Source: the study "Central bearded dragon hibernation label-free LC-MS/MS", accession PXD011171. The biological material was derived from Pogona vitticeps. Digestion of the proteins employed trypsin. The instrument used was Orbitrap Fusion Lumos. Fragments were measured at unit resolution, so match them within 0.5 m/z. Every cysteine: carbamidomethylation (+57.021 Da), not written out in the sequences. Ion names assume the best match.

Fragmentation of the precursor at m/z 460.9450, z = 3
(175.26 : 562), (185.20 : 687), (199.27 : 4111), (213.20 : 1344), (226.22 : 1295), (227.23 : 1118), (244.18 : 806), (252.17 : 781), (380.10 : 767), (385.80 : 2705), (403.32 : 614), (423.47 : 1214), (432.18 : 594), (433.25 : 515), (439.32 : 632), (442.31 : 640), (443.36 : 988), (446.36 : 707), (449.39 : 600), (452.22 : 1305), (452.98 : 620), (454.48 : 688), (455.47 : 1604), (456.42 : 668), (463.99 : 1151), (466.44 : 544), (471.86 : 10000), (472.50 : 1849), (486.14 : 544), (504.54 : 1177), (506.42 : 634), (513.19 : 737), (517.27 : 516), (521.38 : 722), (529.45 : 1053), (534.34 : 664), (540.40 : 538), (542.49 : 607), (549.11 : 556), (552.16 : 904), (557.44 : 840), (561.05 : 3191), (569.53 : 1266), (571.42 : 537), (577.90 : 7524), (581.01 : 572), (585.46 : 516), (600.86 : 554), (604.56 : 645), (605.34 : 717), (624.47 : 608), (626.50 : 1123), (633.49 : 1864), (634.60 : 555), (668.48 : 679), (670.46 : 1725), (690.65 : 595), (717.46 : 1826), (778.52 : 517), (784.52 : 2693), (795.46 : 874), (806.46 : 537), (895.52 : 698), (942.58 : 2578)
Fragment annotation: 199.27 [a2] | 385.80 [y10³⁺] | 403.32 [y3] | 423.47 [y7²⁺ or y11³⁺] | 471.86 [y8²⁺] | 504.54 [y4] | 529.45 [y9²⁺] | 577.90 [y10²⁺] | 585.46 [y5-H2O] | 717.46 [y6] | 778.52 [b7] | 942.58 [y8]
Leading candidate: LIPDPKNVTKQK (prob. 0.99)
Modified residues: none
Calculated mass: 1379.8136 Da
Mass error: -0.3 ppm
Explained intensity: 42%
Bond coverage: 7 of 11
From protein: Protein kinase C (PRKCG, A0A6J0TJ28)
Protein positions: 199-210
Organism: Pogona vitticeps
Neutral mass: 1379.813 Da
Order taken from the database: P5-K6, K10-K12